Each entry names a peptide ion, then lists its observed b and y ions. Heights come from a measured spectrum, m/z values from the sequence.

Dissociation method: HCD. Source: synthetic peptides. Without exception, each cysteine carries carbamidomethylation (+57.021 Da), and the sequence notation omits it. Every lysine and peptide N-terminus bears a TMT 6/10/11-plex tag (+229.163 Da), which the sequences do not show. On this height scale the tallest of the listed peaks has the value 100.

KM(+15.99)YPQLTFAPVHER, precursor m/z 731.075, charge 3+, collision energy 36
(175.119 60%) [y1]
(294.218 18%) [b1^2+]
(304.162 9%) [y2]
(319.174 13%) [y5^2+]
(354.693 5%) [y6^2+]
(367.735 18%) [b2^2+]
(428.227 1%) [y7^2+]
(441.220 14%) [y3]
(449.267 35%) [b3^2+]
(478.751 2%) [y8^2+]
(497.793 5%) [b4^2+]
(540.289 7%) [y4]
(561.823 52%) [b5^2+]
(587.428 15%) [b1]
(618.365 22%) [b6^2+]
(637.342 79%) [y5]
(647.849 9%) [y11^2+]
(668.889 27%) [b7^2+]
(708.379 49%) [y6]
(734.464 6%) [b2]
(742.423 14%) [b8^2+]
(777.941 25%) [b9^2+]
(826.468 2%) [b10^2+]
(855.447 67%) [y7]
(876.002 6%) [b11^2+]
(897.527 8%) [b3]
(944.531 4%) [b12^2+]
(956.495 100%) [y8]
(1009.053 6%) [b13^2+]
(1069.579 56%) [y9]
(1122.638 4%) [b5]
(1197.637 22%) [y10]
(1294.690 76%) [y11]
(1336.770 4%) [b7]
(1457.754 8%) [y12]

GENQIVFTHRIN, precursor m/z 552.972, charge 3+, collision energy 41
(133.061 2%) [y1]
(270.156 5%) [y4^2+]
(287.192 18%) [b1]
(320.680 3%) [y5^2+]
(402.246 8%) [y3]
(416.234 40%) [b2]
(530.277 43%) [b3]
(539.305 15%) [y4]
(640.353 18%) [y5]
(658.336 100%) [b4]
(771.420 20%) [b5]
(787.421 37%) [y6]
(870.488 7%) [b6]
(886.489 25%) [y7]
(999.573 2%) [y8]

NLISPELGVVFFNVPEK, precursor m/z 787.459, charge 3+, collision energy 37
(301.689 4%) [y3^2+]
(344.213 2%) [b1]
(376.276 28%) [y1]
(457.297 6%) [b2]
(505.318 7%) [y2]
(570.381 21%) [b3]
(602.371 100%) [y3]
(657.413 23%) [b4]
(701.440 8%) [y4]
(815.482 8%) [y5]
(883.509 22%) [b6]
(962.551 7%) [y6]
(996.593 9%) [b7]
(1053.614 40%) [b8]
(1109.619 7%) [y7]
(1152.683 17%) [b9]
(1251.751 8%) [b10]
(1398.819 1%) [b11]